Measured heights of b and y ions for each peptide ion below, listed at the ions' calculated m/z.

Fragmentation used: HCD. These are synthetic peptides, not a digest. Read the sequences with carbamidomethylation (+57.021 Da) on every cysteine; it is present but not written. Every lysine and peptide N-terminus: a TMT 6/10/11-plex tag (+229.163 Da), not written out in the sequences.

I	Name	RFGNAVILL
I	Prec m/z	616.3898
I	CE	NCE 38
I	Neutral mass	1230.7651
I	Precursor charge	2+
#m/z	Intensity	annotation
132.102	5	y1
245.186	18	y2
352.706	5	b4²⁺
386.271	2	b1
388.224	41	b5²⁺
437.758	100	b6²⁺
494.301	66	b7²⁺
550.843	18	b8²⁺
704.404	3	b4
775.441	16	b5
846.508	25	y8
874.510	42	b6
987.594	19	b7
1100.678	2	b8

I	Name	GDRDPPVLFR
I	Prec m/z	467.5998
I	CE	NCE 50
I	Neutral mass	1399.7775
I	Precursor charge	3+
#m/z	Intensity	annotation
175.119	100	y1
279.664	42	b3²⁺
287.192	22	b1
322.187	13	y2
337.177	49	b4²⁺
385.703	17	b5²⁺
402.219	87	b2
434.230	19	b6²⁺
435.271	19	y3
534.340	17	y4
540.306	2	b8²⁺
558.320	6	b3
631.393	27	y5
673.347	7	b4
728.445	28	y6

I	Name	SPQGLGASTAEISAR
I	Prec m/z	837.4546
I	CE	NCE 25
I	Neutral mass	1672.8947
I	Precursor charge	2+
#m/z	Intensity	annotation
175.119	18	y1
246.156	2	y2
317.202	100	b1
333.188	7	y3
446.272	32	y4
542.314	12	b3
575.315	3	y5
599.335	8	b4
646.352	4	y6
679.357	59	y14²⁺
712.419	23	b5
747.400	3	y7
769.441	5	b6
834.432	10	y8
840.478	10	b7
905.469	6	y9
962.490	30	y10
1028.557	5	b9
1099.594	5	b10
1132.596	17	y12
1228.637	25	b11
1260.654	3	y13
1341.721	9	b12
1357.707	80	y14
1428.753	3	b13
1499.790	6	b14

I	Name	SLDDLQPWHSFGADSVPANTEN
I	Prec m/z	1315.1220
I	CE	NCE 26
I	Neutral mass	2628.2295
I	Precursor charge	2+
#m/z	Intensity	annotation
317.202	1	b1
430.286	2	b2
477.194	2	y4
545.313	11	b3
645.284	100	y6
660.340	16	b4
744.352	3	y7
773.424	5	b5
831.384	5	y8
842.420	1	b13²⁺
899.934	4	b14²⁺
901.483	26	b6
943.450	3	b15²⁺
992.984	9	b16²⁺
1041.510	1	b17²⁺
1074.470	2	y11
1077.029	4	b18²⁺
1134.050	4	b19²⁺
1184.615	6	b8
1221.538	1	y12
1249.095	4	b21²⁺
1308.570	2	y13
1321.674	5	b9
1408.706	1	b10
1984.960	1	b16

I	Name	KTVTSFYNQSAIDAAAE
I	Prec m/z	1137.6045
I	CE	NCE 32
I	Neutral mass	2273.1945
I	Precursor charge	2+
#m/z	Intensity	annotation
148.060	3	y1
219.098	6	y2
290.135	2	y3
587.428	11	b1
688.476	5	b2
700.403	33	b8²⁺
764.432	70	b9²⁺
787.544	8	b3
807.948	82	b10²⁺
843.467	76	b11²⁺
888.592	8	b4
900.009	36	b12²⁺
957.522	100	b13²⁺
975.624	8	b5
993.041	41	b14²⁺
1028.559	24	b15²⁺
1064.078	8	b16²⁺
1122.692	13	b6
1285.756	15	b7
1399.799	13	b8
1527.857	5	b9

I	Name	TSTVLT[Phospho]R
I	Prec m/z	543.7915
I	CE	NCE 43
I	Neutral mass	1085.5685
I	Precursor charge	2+
#m/z	Intensity	annotation
175.119	77	y1
331.218	21	b1
418.250	21	b2
519.298	100	b3
618.366	82	b4
731.450	21	b5

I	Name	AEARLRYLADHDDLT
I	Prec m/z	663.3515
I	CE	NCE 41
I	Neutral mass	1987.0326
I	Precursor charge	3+
#m/z	Intensity	annotation
120.066	13	y1
233.150	6	y2
301.207	35	b1
329.198	19	b4²⁺
430.250	100	b2
463.790	13	b6²⁺
501.287	13	b3
545.322	6	b7²⁺
600.262	10	y5
601.864	13	b8²⁺
637.383	35	b9²⁺
657.388	6	b4
694.896	87	b10²⁺
820.939	3	b12²⁺
878.452	6	b13²⁺

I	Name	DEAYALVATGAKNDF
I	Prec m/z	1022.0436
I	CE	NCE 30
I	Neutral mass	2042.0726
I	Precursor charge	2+
#m/z	Intensity	annotation
345.197	26	b1
474.240	36	b2
545.277	41	b3
708.340	52	b4
752.414	17	y4
779.377	67	b5
823.451	10	y5
824.969	29	b12²⁺
880.473	35	y6
881.991	19	b13²⁺
892.461	73	b6
939.504	100	b14²⁺
981.520	41	y7
991.530	64	b7
1052.557	70	y8
1062.567	26	b8
1151.626	38	y9
1163.615	11	b9
1220.636	2	b10
1264.710	22	y10
1291.673	4	b11
1335.747	19	y11
1498.810	9	y12
1569.847	6	y13
1698.890	3	y14

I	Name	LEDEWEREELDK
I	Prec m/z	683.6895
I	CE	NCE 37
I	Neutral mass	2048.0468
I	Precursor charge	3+
#m/z	Intensity	annotation
343.254	22	b1
376.276	98	y1
472.297	21	b2
491.303	42	y2
509.790	35	y6²⁺
574.311	5	y7²⁺
587.324	100	b3
594.298	17	b7²⁺
604.387	42	y3
658.820	9	b8²⁺
667.351	44	y8²⁺
716.366	74	b4
723.341	30	b9²⁺
731.872	85	y9²⁺
733.429	29	y4
779.883	7	b10²⁺
789.386	25	y10²⁺
837.396	77	b11²⁺
853.907	20	y11²⁺
862.472	30	y5
902.446	36	b5
1018.573	1	y6
1031.488	24	b6
1445.675	4	b9
1673.786	1	b11

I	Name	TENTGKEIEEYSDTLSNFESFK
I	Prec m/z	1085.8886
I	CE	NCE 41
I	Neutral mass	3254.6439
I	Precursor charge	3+
#m/z	Intensity	annotation
331.218	23	b1
376.276	100	y1
460.260	24	b2
523.344	37	y2
545.319	14	b6²⁺
574.303	21	b3
609.840	60	b7²⁺
610.376	65	y3
666.382	27	b8²⁺
675.351	11	b4
730.904	27	b9²⁺
732.373	11	b5
739.419	31	y4
795.425	42	b10²⁺
886.487	20	y5
920.472	10	b12²⁺
977.986	39	b13²⁺
1000.530	10	y6
1019.496	9	y15²⁺
1028.510	7	b14²⁺
1087.562	18	y7
1218.673	9	b7

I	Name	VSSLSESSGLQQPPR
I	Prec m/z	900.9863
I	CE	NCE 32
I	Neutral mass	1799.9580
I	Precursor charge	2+
#m/z	Intensity	annotation
175.119	20	y1
329.239	100	b1
369.224	60	y3
416.271	40	b2
503.303	40	b3
616.387	40	b4
703.419	20	b5
832.461	40	b6
969.511	40	y9
1063.547	20	b9
1176.631	20	b10
1185.586	60	y11
1298.670	20	y12
1304.690	20	b11
1385.702	20	y13
1432.748	40	b12
1472.734	100	y14

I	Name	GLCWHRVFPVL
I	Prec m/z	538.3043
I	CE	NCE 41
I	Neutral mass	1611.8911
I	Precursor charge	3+
#m/z	Intensity	annotation
132.102	15	y1
231.170	1	y2
287.192	7	b1
328.223	2	y3
400.276	13	b2
442.226	5	b5²⁺
520.276	100	b6²⁺
560.306	22	b3
569.811	49	b7²⁺
643.345	55	b8²⁺
691.871	8	b9²⁺
741.406	2	b10²⁺
746.386	7	b4
867.520	1	y7
883.445	5	b5

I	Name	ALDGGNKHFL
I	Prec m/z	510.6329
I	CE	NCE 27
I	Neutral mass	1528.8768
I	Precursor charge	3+
#m/z	Intensity	annotation
279.170	19	y2
387.247	4	y4²⁺
416.229	15	y3
501.290	65	y7²⁺
529.318	50	b3
557.835	100	b7²⁺
586.340	4	b4
626.364	73	b8²⁺
643.361	4	b5

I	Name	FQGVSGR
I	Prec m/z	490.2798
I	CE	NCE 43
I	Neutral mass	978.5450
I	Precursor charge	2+
#m/z	Intensity	annotation
175.119	100	y1
232.140	8	y2
319.172	9	y3
377.239	26	b1
475.262	30	y5
505.297	26	b2
562.319	79	b3
603.321	26	y6
661.387	31	b4
748.419	6	b5